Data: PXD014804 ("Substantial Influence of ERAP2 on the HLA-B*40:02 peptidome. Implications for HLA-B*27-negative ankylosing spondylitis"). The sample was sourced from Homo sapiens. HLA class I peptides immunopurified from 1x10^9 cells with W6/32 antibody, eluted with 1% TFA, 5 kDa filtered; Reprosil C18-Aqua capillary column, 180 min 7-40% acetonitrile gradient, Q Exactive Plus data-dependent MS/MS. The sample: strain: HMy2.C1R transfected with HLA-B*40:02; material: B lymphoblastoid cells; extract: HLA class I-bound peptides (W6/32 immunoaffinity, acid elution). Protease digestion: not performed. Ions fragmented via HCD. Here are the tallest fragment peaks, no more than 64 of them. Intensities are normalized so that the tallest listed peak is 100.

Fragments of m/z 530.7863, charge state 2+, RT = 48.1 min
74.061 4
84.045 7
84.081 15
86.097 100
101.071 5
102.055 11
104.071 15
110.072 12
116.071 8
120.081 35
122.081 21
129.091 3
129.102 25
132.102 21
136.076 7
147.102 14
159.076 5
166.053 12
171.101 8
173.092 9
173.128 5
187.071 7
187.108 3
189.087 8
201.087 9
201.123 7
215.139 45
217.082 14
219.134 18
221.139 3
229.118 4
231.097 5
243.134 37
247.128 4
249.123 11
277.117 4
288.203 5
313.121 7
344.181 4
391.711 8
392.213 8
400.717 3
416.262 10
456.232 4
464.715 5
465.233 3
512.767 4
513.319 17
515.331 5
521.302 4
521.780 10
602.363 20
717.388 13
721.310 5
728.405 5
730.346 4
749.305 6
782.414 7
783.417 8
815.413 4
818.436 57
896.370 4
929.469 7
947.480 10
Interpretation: LETDSVQRL [0.99]
Modified residues: none | Formula: C44H77N13O17 | Calculated mass: 1059.5560 Da | Precursor mass error: +1.9 ppm | Share of listed intensity explained: 53% | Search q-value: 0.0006 | Protein: Uncharacterized aarF domain-containing protein kinase 2 (ADCK2, Q7Z695) | Stretches of unproven order: none
Peak identities:
imm T 74.06
imm E-H2O 84.05
imm L/I 86.10
imm Q 101.07
imm E 102.06
y1 132.10
int(SV) 187.11
int(TD-CO) 189.09
a2 215.14
int(TD) 217.08
int(ET) 231.10
b2 243.13
y2 288.20
b3 344.18
y7-H2O++ 400.72
y3 416.26
b8-H2O++ 456.23
y4 515.33
precursor-H2O++ 521.78
y5 602.36
y6 717.39
y7 818.44
b8 929.47
y8 947.48